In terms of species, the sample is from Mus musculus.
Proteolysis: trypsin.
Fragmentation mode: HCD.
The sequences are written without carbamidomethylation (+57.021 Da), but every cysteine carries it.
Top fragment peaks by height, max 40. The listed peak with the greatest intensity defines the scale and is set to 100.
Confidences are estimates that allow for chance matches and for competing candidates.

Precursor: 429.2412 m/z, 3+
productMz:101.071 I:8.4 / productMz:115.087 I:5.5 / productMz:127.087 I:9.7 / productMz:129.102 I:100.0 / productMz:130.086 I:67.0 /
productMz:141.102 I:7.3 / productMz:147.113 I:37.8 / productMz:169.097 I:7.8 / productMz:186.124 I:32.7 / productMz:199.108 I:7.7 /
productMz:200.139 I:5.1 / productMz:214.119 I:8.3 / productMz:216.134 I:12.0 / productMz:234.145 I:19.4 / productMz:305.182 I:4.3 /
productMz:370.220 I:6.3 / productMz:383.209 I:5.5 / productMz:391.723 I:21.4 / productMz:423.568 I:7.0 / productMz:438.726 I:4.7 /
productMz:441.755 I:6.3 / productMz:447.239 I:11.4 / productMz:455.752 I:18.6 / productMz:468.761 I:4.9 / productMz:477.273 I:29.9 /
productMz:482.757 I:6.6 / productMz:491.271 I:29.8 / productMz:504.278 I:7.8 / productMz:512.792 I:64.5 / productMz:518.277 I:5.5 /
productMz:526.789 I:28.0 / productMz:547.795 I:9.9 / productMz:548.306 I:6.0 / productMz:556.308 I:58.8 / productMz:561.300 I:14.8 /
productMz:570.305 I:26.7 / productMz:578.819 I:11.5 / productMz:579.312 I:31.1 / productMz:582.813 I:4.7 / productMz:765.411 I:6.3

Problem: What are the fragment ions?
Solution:
  129.102 y1-H2O
  130.086 y1-NH3
  147.113 y1
  186.124 a2
  491.271 b8^2+
  526.789 b9^2+
  570.305 b10^2+
  391.723 b6^2+
  234.145 y2
  455.752 b7^2+
  561.300 b10-H2O^2+
  216.134 y2-H2O
  447.239 b7-NH3^2+
  101.071 imm Q
  214.119 b2
  504.278 y5
  423.568 parent-NH3^3+
  482.757 b8-NH3^2+
  370.220 b3
  765.411 b6-NH3
  518.277 b9-NH3^2+
  383.209 b6-NH3^2+
  305.182 y3

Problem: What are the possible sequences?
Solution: NVRQQRQAASK (confidence 0.99)